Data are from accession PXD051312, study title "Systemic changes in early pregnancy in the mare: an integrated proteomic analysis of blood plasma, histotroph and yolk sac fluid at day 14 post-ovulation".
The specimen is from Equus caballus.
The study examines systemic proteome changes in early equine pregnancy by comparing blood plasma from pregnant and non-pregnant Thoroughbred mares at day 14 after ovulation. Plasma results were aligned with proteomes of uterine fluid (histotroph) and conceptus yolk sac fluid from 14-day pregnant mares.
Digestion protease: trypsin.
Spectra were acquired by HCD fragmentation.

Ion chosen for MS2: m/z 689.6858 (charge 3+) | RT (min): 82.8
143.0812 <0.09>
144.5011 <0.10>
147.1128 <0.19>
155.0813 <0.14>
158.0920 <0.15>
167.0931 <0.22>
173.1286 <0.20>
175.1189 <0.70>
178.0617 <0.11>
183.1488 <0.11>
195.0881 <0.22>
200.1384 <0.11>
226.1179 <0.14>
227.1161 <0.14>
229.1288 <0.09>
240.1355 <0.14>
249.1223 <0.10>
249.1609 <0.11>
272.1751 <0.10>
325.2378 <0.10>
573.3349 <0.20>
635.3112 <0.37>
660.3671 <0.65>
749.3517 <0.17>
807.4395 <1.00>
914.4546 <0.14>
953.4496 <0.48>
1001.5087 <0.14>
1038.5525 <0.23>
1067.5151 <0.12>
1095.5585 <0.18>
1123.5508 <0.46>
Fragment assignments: 175.1189 y1 +R; 573.3349 y5; 660.3671 y6 +S; 807.4395 y7 +F; 1001.5087 y9 +GH; 635.3112 b5; 749.3517 b7 +GG; 953.4496 b9 +FG; 1123.5508 b11 +LG; 158.0920 y1-17; 227.1161 b2-17; 1095.5585 a11; 167.0931 internal GH-28; 195.0881 internal GH
Candidate sequences: {"SRYIDGGFGLGHFSSPLTR": 0.99}
Mods: none
Chemical formula: C93H139N27O27
Monoisotopic mass: 2066.0334 Da
Precursor mass error: +1.1 ppm
Explained intensity: 69%
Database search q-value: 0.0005
Protein: Amine oxidase (G6PC1, F7DLT3)
Organism: Equus caballus
Order taken from the database: S1-D5, F8-G9, S15-T18